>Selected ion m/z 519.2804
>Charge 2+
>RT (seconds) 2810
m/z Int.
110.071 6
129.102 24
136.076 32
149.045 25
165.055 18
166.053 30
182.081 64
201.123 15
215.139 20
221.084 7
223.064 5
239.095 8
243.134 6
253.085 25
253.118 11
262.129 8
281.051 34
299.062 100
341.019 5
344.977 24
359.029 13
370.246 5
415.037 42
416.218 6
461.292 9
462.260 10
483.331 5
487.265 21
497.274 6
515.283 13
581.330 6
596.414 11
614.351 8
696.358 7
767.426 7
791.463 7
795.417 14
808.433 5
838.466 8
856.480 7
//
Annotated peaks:
136.076 Imm-Y
182.081 y1
215.139 a2
243.134 b2
253.118 y2
581.330 b5-H2O
696.358 y6
767.426 b7-H2O
795.417 y7
838.466 b8-H2O
856.480 b8
Candidate: EIVKEVSAY (almost certain)
Elemental formula: C47H76N10O16
Calculated mass: 1036.5441 Da
Precursor mass error: +2.1 ppm
Cleavages seen: 4 of 8
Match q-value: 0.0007
Measured neutral mass: 1036.546 Da
Stretches of unproven order: E1-I2, K4-S7

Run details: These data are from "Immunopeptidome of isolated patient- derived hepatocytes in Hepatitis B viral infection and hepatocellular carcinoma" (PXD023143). The origin of the sample is Homo sapiens. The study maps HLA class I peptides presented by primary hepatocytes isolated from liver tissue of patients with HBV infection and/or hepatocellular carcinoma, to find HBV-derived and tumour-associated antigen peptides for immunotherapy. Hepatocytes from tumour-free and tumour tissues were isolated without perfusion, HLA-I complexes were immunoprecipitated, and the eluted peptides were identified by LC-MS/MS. Conditions of this sample: extract: HLA-I bound peptides (immunoprecipitation). The peptides were not produced by a protease digestion step. The measurements used Orbitrap Fusion Lumos as the mass spectrometer and HCD for fragmentation.